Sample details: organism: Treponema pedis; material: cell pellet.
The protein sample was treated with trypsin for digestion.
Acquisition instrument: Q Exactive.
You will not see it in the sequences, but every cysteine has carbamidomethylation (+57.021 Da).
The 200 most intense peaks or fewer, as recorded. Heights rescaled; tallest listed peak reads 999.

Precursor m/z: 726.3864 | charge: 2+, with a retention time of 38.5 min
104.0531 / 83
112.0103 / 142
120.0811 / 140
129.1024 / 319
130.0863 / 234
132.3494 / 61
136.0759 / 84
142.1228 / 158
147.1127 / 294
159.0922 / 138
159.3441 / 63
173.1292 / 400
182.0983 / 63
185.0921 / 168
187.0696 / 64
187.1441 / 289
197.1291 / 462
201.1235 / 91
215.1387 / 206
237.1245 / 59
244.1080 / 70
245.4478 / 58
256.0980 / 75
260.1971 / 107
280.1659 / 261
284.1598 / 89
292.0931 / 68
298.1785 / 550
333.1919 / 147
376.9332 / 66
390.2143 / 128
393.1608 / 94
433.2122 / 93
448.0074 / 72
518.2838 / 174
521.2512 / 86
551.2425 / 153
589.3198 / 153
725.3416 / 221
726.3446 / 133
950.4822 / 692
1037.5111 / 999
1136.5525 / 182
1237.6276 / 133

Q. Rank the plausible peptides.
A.
#1 ITTVSPTYAEEIK 99%

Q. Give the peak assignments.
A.
129.1024  y1-H2O
130.0863  y1-NH3
136.0759  immonium Y
147.1127  y1
173.1292  internal TV-CO
185.0921  internal SP
187.1441  a2
197.1291  b2-H2O
201.1235  internal TV
215.1387  b2
260.1971  y2
284.1598  internal VSP
298.1785  b3-H2O
518.2838  y4
589.3198  y5
950.4822  y8
1037.5111  y9
1237.6276  y11

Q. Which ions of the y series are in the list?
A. y1, y2, y4, y5, y8, y9 and y11.

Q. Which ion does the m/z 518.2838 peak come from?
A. Peak m/z 518.2838 -> y4: the last 4 residues (EEIK), charge 1+.

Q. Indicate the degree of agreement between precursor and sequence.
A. Calculated m/z: 726.3850; error: +1.9 ppm.